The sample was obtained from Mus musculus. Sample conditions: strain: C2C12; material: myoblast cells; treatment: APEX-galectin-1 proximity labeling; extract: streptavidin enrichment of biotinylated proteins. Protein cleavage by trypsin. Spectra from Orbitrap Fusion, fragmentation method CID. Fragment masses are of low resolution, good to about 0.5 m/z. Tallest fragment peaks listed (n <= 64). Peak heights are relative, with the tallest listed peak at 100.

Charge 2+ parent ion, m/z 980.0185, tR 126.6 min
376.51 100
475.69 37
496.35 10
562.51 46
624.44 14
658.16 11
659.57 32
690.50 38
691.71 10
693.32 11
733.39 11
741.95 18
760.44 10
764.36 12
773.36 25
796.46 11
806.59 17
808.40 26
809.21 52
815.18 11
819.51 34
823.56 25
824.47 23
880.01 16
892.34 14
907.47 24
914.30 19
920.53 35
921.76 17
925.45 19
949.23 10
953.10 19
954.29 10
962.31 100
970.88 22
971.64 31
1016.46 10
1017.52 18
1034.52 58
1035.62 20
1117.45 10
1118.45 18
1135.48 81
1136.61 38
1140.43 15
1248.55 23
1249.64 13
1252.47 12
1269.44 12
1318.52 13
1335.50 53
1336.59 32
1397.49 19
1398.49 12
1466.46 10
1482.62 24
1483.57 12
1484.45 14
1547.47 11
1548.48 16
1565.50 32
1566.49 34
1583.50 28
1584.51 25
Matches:
1. EALYFSLTNTEQSVK(tmt) (almost certain, 99%)
PTMs: a TMT 6/10/11-plex tag on K15
Molecular formula: C85[13C]4H140N19[15N]O29
Theoretical neutral mass: 1958.0200 Da
Mass error: +1.3 ppm
Measured neutral mass: 1958.022 Da
Interpreted peaks:
376.51 100 y1+
475.69 37 ?
496.35 10 ?
562.51 46 y3+
624.44 14 b5+
658.16 11 ?
659.57 32 ?
690.50 38 y4+
691.71 10 ?
693.32 11 b6-H2O+
733.39 11 ?
741.95 18 y11++
760.44 10 ?
764.36 12 ?
773.36 25 ?
796.46 11 ?
806.59 17 ?
808.40 26 ?
809.21 52 ?
815.18 11 ?
819.51 34 y5+
823.56 25 y12++
824.47 23 ?
880.01 16 y13++
892.34 14 ?
907.47 24 b8-H2O+
914.30 19 ?
920.53 35 y6+
921.76 17 ?
925.45 19 b8+
949.23 10 ?
953.10 19 ?
954.29 10 ?
962.31 100 ?
970.88 22 precursor-H2O++
971.64 31 ?
1016.46 10 y7-H2O+
1017.52 18 y7-NH3+
1034.52 58 y7+
1035.62 20 y7+ 13C
1117.45 10 ?
1118.45 18 ?
1135.48 81 y8+
1136.61 38 y8+ 13C
1140.43 15 b10+
1248.55 23 y9+
1249.64 13 y9+ 13C
1252.47 12 b11-NH3+
1269.44 12 b11+
1318.52 13 ?
1335.50 53 y10+
1336.59 32 y10+ 13C
1397.49 19 b12+
1398.49 12 b12+ 13C
1466.46 10 ?
1482.62 24 y11+
1483.57 12 y11+ 13C
1484.45 14 ?
1547.47 11 ?
1548.48 16 ?
1565.50 32 ?
1566.49 34 ?
1583.50 28 ?
1584.51 25 ?